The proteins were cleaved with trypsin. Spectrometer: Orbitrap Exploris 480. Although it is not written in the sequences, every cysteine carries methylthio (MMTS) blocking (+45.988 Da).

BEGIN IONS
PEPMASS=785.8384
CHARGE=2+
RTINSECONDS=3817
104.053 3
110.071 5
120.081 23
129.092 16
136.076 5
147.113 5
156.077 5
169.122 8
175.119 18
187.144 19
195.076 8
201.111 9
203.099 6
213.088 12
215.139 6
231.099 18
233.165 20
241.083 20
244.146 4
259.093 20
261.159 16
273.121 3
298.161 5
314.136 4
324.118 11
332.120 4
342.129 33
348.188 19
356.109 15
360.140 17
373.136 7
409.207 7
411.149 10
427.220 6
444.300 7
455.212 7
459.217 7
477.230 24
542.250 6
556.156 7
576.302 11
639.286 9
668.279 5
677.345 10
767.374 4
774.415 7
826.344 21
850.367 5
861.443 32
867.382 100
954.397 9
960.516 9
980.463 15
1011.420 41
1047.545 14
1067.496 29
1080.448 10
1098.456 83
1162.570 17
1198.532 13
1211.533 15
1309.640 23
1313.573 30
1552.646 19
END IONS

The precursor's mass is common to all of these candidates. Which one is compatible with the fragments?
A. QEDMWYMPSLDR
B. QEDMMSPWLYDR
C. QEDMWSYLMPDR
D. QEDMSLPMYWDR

QEDMSLPMYWDR, option D.

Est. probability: 0.99
Assignments:
175.119 → y1
639.286 → y4
867.382 → y6
980.463 → y7
1067.496 → y8
1198.532 → y9
1313.573 → y10
373.136 → b3
273.121 → y2-NH3
241.083 → b2-NH3
356.109 → b3-NH3
104.053 → M immonium
136.076 → Y immonium